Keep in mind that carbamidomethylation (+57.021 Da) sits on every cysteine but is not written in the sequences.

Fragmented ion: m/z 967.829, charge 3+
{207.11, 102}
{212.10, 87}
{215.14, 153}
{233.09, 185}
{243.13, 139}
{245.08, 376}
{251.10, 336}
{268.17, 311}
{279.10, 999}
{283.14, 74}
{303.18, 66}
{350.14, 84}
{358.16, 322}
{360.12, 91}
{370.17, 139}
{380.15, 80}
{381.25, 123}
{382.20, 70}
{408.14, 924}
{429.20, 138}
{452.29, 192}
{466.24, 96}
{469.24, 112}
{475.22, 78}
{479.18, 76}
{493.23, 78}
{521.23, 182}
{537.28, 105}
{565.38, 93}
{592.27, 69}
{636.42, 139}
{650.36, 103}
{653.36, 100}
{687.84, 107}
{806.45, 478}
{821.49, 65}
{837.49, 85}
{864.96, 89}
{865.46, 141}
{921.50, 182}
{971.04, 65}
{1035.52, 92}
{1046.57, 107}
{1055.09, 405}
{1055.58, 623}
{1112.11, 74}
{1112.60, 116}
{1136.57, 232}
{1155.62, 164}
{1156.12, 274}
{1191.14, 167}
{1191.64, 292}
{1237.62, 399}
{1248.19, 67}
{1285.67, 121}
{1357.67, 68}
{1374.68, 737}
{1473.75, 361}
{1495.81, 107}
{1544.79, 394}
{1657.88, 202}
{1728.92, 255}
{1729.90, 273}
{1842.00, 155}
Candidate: YDELASNPAVIALAVHTTNDGVLAYQR (0.99)
Modifications: none
Neutral mass: 2900.465 Da
Residues the ladder does not order: Y1-D2, P8-A9, N19-D20, G21-V22, Q26-R27
Annotated peaks: 279.10 (b2), 408.14 (b3), 1374.68 (y12), 1055.58 (y20(2+)+i), 806.45 (y7), 1055.09 (y20(2+)), 1237.62 (y11), 1544.79 (y14), 245.08 (DE internal), 1473.75 (y13), 251.10 (a2), 358.16 (DEL internal), 268.17 (PAV internal), 1191.64 (y23(2+)+i), 1156.12 (y22(2+)+i), 1728.92 (y16), 1136.57 (y10), 1657.88 (y15), 452.29 (PAVIA internal), 521.23 (b4), 1191.14 (y23(2+)), 1155.62 (y22(2+)), 1842.00 (y17), 215.14 (EL-CO internal), 865.46 (y16(2+)+i), 370.17 (ASNP internal), 243.13 (EL internal), 429.20 (DELA internal), 381.25 (PAVI internal), 1112.60 (y21(2+)+i), 1046.57 (y20-NH3(2+)), 687.84 (y12(2+)), 537.28 (y4), 650.36 (y5), 466.24 (y3), 1035.52 (y9), 864.96 (y16(2+)), 212.10 (NP internal), 380.15 (a3), 493.23 (a4), 283.14 (NPA internal), 1112.11 (y21(2+)), 592.27 (b5), 1357.67 (y12-NH3), 303.18 (y2), 971.04 (y18(2+))

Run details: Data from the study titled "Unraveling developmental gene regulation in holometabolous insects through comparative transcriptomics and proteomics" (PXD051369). The sample is from Bombyx mori. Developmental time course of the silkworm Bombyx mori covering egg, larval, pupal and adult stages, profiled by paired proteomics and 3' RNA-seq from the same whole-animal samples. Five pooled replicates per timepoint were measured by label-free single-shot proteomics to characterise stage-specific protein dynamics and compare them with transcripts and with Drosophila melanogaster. Conditions of this sample: material: whole animal; time: pupa, day 3 post-pupation; stage: pupa. Peptides were produced with trypsin as the protease. Fragmentation: HCD; instrument: Orbitrap Exploris 480.